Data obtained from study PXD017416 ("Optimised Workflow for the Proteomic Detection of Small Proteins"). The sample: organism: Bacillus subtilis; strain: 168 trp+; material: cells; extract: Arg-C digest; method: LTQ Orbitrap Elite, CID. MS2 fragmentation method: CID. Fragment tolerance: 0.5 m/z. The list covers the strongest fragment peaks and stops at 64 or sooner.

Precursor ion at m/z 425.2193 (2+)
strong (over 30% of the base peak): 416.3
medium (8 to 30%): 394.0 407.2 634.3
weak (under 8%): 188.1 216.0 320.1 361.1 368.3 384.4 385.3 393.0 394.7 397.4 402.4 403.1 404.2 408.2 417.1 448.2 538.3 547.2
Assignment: NTSVTAEK, secure
Modifications: none
Molecular formula: C34H60N10O15
Monoisotopic mass: 848.4240 Da
Cleavages seen: 3 of 7
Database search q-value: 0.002
Specificity: one end was not made by the enzyme
Interpreted peaks: 416.3 (precursor-H2O++) | 634.3 (y6) | 216.0 (b2) | 547.2 (y5) | 188.1 (a2) | 368.3 (y7++)